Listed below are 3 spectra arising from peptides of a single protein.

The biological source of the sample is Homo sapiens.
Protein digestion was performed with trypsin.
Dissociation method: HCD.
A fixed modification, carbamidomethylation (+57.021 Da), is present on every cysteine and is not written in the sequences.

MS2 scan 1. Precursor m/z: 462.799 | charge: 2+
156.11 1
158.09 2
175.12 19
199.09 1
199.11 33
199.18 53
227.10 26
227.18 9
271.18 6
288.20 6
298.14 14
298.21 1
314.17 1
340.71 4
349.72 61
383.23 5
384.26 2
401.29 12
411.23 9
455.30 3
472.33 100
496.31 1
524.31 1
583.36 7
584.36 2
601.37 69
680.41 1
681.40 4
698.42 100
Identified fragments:
- y1 +R, 175.12
- y2 +I, 288.20
- y3 +L, 401.29
- y4 +A, 472.33
- y5 +E, 601.37
- y6 +P, 698.42
- y6++, 349.72
- b2 +LL, 227.18
- b5 +PEA, 524.31
- y1-NH3, 158.09
- y2-NH3, 271.18
- y3-NH3, 384.26
- y4-NH3, 455.30
- y5-H2O, 583.36
- y6-H2O, 680.41
- y6-H2O++, 340.71
- a2, 199.18
- a5, 496.31
- int. PE-CO, 199.11
- int. PE, 227.10
- int. PEA, 298.14
- int. ALI, 298.21
- int. EAL, 314.17
- int. LPEA, 411.23
Shortlist: {"LLPEALIR": 0.99}

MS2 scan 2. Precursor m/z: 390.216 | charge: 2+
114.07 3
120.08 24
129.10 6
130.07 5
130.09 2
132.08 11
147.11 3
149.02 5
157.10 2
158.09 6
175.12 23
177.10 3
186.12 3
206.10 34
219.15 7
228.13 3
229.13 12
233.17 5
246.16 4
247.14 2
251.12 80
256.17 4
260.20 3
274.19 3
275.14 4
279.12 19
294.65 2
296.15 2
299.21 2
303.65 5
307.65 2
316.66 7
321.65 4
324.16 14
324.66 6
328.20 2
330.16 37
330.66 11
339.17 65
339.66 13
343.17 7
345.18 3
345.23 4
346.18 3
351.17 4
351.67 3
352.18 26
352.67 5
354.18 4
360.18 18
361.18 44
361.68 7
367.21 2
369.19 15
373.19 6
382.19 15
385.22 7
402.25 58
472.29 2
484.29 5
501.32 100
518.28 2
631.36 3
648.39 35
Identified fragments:
- y1 +R, 175.12
- y2 +A, 246.16
- y3 +V, 345.23
- y4 +G, 402.25
- y5 +V, 501.32
- y6 +F, 648.39
- b2 +MF, 279.12
- y1-NH3, 158.09
- y2-NH3, 229.13
- y3-NH3, 328.20
- y4-NH3, 385.22
- y5-NH3, 484.29
- y6-NH3, 631.36
- a2, 251.12
- int. VG-CO, 129.10
- int. VG, 157.10
- int. FV-CO, 219.15
- int. GVA, 228.13
- int. FV, 247.14
- int. VGV, 256.17
- immonium F, 120.08
Shortlist: {"MFVGVAR": 0.99}

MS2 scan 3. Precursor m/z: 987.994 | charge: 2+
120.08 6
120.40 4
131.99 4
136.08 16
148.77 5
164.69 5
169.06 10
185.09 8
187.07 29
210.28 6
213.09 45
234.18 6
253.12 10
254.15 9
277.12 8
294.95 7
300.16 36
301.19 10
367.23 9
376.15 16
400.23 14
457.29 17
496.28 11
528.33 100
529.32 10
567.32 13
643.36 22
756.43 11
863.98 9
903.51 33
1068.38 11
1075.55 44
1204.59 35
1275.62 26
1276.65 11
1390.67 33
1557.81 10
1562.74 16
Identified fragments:
- y3 +PGK, 301.19
- y4 +R, 457.29
- y5 +A, 528.33
- y6 +D, 643.36
- y7 +I, 756.43
- y8 +F, 903.51
- y10 +GD, 1075.55
- y11 +E, 1204.59
- y12 +A, 1275.62
- y13 +D, 1390.67
- y15 +TA, 1562.74
- b2 +EG, 187.07
- b3 +L, 300.16
- b2-H2O, 169.06
- b5-H2O, 496.28
- b6-H2O, 567.32
- immonium F, 120.08
Shortlist: {"EGLITADAEGDFIDARPGK": 0.99}

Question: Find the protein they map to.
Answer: Solute carrier organic anion transporter family member 6A1 (SLCO6A1, Q86UG4).

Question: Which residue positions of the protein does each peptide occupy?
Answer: MFVGVAR (1-7), LLPEALIR (53-60), EGLITADAEGDFIDARPGK (552-570).

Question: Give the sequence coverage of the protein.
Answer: They account for 34 of the protein's 719 residues (5%).